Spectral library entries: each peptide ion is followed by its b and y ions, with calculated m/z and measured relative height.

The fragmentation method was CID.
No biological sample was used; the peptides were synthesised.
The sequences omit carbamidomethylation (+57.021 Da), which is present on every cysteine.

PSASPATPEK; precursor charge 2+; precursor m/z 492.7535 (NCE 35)
{887.447, 44} "y9"
{838.394, 8} "b9"
{800.415, 66} "y8"
{729.378, 39} "y7"
{709.352, 2} "b8"
{642.346, 100} "y6"
{612.299, 13} "b7"
{545.293, 5} "y5"
{511.251, 4} "b6"
{474.256, 21} "y4"
{444.227, 10} "y9^2"
{440.214, 6} "b5"
{400.711, 9} "y8^2"
{373.208, 44} "y3"
{365.193, 3} "y7^2"
{343.161, 31} "b4"
{321.676, 4} "y6^2"
{276.155, 4} "y2"
{273.150, 1} "y5^2"
{256.129, 11} "b3"
{185.092, 21} "b2"
{147.113, 2} "y1"

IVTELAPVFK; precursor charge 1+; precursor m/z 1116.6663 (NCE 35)
{1003.582, 3} "y9"
{970.561, 15} "b9"
{904.514, 15} "y8"
{823.492, 7} "b8"
{803.466, 3} "y7"
{724.424, 3} "b7"
{674.424, 14} "y6"
{627.371, 10} "b6"
{561.340, 18} "y5"
{556.334, 6} "b5"
{490.302, 100} "y4"
{443.250, 4} "b4"
{393.250, 2} "y3"

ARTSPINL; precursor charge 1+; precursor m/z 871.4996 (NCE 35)
{800.462, 5} "y7"
{740.405, 100} "b7"
{644.361, 14} "y6"
{626.362, 23} "b6"
{543.314, 9} "y5"
{456.282, 64} "y4"
{416.225, 18} "b4"
{329.193, 9} "b3"

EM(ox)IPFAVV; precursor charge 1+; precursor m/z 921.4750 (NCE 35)
{804.396, 100} "b7"
{705.328, 25} "b6"
{645.397, 6} "y6"
{634.291, 2} "b5"
{532.313, 42} "y5"
{390.169, 1} "b3"

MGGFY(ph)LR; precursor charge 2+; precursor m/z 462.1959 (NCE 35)
{792.344, 100} "y6"
{749.273, 3} "b6"
{735.323, 54} "y5"
{678.301, 18} "y4"
{636.189, 4} "b5"
{531.233, 44} "y3"
{396.676, 18} "y6^2"
{393.159, 7} "b4"
{368.165, 28} "y5^2"
{339.654, 2} "y4^2"
{288.203, 11} "y2"
{246.091, 13} "b3"
{189.069, 16} "b2"
{175.119, 4} "y1"

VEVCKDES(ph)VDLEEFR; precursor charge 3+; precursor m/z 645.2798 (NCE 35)
{1241.476, 1} "b10"
{917.882, 10} "y14^2"
{907.452, 2} "y7"
{880.360, 1} "b14^2"
{860.382, 4} "b7"
{853.361, 100} "y13^2"
{808.384, 19} "y6"
{806.826, 2} "b13^2"
{803.826, 35} "y12^2"
{742.305, 2} "b12^2"
{731.339, 1} "b6"
{723.811, 6} "y11^2"
{693.357, 17} "y5"
{677.783, 3} "b11^2"
{659.764, 1} "y10^2"
{621.241, 14} "b10^2"
{616.312, 3} "b5"
{602.250, 5} "y9^2"
{580.273, 27} "y4"
{563.728, 3} "b9^2"
{537.729, 4} "y8^2"
{488.217, 4} "b4"
{454.230, 2} "y7^2"
{451.230, 12} "y3"
{430.695, 2} "b7^2"
{404.695, 2} "y6^2"
{347.182, 3} "y5^2"
{328.187, 7} "b3"
{322.187, 7} "y2"
{229.118, 17} "b2"

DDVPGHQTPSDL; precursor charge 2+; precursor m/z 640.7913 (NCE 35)
{1149.481, 2} "b11"
{1034.454, 6} "b10"
{951.453, 100} "y9"
{854.400, 3} "y8"
{850.369, 76} "b8"
{797.379, 1} "y7"
{749.321, 3} "b7"
{621.263, 2} "b6"
{583.278, 8} "y11^2"
{575.244, 26} "b11^2"
{532.261, 4} "y5"
{525.764, 27} "y10^2"
{517.731, 3} "b10^2"
{476.230, 71} "y9^2"
{431.214, 65} "y4"
{427.182, 2} "b4"
{330.130, 19} "b3"
{247.129, 3} "y2"
{231.061, 3} "b2"

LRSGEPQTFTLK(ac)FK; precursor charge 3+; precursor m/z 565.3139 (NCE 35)
{1054.593, 1} "y8"
{1016.516, 2} "b9"
{926.535, 34} "y7"
{869.448, 9} "b8"
{825.487, 41} "y6"
{790.925, 2} "y13^2"
{774.414, 30} "b13^2"
{768.400, 14} "b7"
{712.875, 1} "y12^2"
{700.880, 24} "b12^2"
{678.419, 54} "y5"
{640.341, 1} "b6"
{615.828, 21} "b11^2"
{577.371, 27} "y4"
{576.327, 24} "y9^2"
{559.285, 100} "b10^2"
{543.289, 45} "b5"
{527.800, 3} "y8^2"
{508.762, 46} "b9^2"
{464.287, 43} "y3"
{435.227, 61} "b8^2"
{414.246, 1} "b4"
{413.247, 21} "y6^2"
{384.704, 47} "b7^2"
{357.224, 1} "b3"
{339.713, 2} "y5^2"
{320.674, 7} "b6^2"
{294.181, 11} "y2"
{270.192, 3} "b2"

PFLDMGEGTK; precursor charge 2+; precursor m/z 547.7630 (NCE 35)
{997.466, 22} "y9"
{948.413, 2} "b9"
{850.398, 100} "y8"
{790.344, 3} "b7"
{737.313, 45} "y7"
{622.286, 28} "y6"
{604.280, 4} "b5"
{499.237, 3} "y9^2"
{491.246, 13} "y5"
{473.239, 20} "b4"
{434.225, 2} "y4"
{358.213, 8} "b3"
{305.182, 6} "y3"
{246.127, 4} "y5^2"
{245.128, 31} "b2"

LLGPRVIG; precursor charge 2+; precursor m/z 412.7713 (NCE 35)
{711.451, 3} "y7"
{636.419, 8} "b6"
{598.367, 100} "y6"
{541.346, 7} "y5"
{375.255, 23} "b7^2"
{356.229, 4} "y7^2"
{318.713, 2} "b6^2"
{299.687, 6} "y6^2"
{284.197, 5} "b3"
{227.175, 35} "b2"
{189.123, 2} "y2"

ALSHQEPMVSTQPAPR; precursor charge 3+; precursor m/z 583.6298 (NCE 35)
{1309.620, 1} "b12"
{1080.514, 3} "b10"
{993.482, 12} "b9"
{894.414, 7} "b8"
{855.468, 3} "y8"
{787.885, 1} "b15^2"
{782.880, 1} "y14^2"
{756.400, 15} "y7"
{739.364, 8} "y13^2"
{703.840, 1} "b13^2"
{670.835, 2} "y12^2"
{669.368, 6} "y6"
{666.321, 5} "b6"
{655.314, 100} "b12^2"
{591.285, 3} "b11^2"
{568.320, 15} "y5"
{542.284, 5} "y10^2"
{540.761, 14} "b10^2"
{497.245, 36} "b9^2"
{447.711, 5} "b8^2"
{440.262, 87} "y4"
{428.238, 4} "y8^2"
{409.219, 2} "b4"
{382.190, 1} "b7^2"
{378.704, 4} "y7^2"
{343.209, 2} "y3"
{335.188, 2} "y6^2"
{284.664, 1} "y5^2"
{272.172, 3} "y2"
{220.634, 3} "y4^2"

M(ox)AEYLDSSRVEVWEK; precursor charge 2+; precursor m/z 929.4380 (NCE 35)
{1711.763, 33} "b14"
{1582.721, 67} "b13"
{1396.641, 100} "b12"
{1347.690, 33} "y11"
{1297.573, 50} "b11"
{1234.606, 100} "y10"
{1168.530, 33} "b10"
{1119.579, 100} "y9"
{1069.462, 17} "b9"
{1032.547, 33} "y8"
{945.515, 17} "y7"
{913.361, 33} "b8"
{856.385, 67} "b14^2"
{820.402, 50} "y13^2"
{791.864, 17} "b13^2"
{789.414, 33} "y6"
{755.880, 83} "y12^2"
{739.297, 50} "b6"
{690.346, 17} "y5"
{674.349, 33} "y11^2"
{649.290, 33} "b11^2"
{624.270, 33} "b5"
{617.807, 17} "y10^2"
{561.303, 67} "y4"
{560.293, 33} "y9^2"
{511.186, 33} "b4"
{462.235, 67} "y3"
{348.122, 33} "b3"

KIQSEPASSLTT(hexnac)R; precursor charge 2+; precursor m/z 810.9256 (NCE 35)
{1492.749, 4} "y12"
{1379.665, 10} "y11"
{1251.606, 15} "y10"
{1164.574, 7} "y9"
{1041.557, 2} "b10"
{1035.532, 100} "y8"
{938.479, 2} "y7"
{928.473, 1} "b9"
{867.442, 5} "y6"
{841.441, 2} "b8"
{780.410, 4} "y5"
{754.409, 5} "b7"
{693.378, 3} "y4"
{690.336, 1} "y11^2"
{683.372, 1} "b6"
{586.320, 33} "b5"
{580.294, 5} "y3"
{457.277, 1} "b4"
{370.245, 2} "b3"

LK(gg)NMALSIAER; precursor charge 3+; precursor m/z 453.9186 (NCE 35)
{872.466, 6} "b7"
{785.434, 12} "b6"
{759.436, 5} "y7"
{688.399, 18} "y6"
{672.350, 24} "b5"
{623.832, 37} "y10^2"
{601.313, 11} "b4"
{593.318, 7} "b10^2"
{575.315, 60} "y5"
{528.797, 21} "b9^2"
{502.763, 8} "y9^2"
{493.279, 97} "b8^2"
{488.283, 39} "y4"
{470.272, 11} "b3"
{445.742, 26} "y8^2"
{436.737, 57} "b7^2"
{393.221, 54} "b6^2"
{380.222, 7} "y7^2"
{375.199, 100} "y3"
{356.229, 7} "b2"
{344.703, 16} "y6^2"
{336.679, 21} "b5^2"
{304.162, 17} "y2"
{301.160, 4} "b4^2"
{288.161, 25} "y5^2"
{244.645, 9} "y4^2"
{235.640, 1} "b3^2"
{175.119, 7} "y1"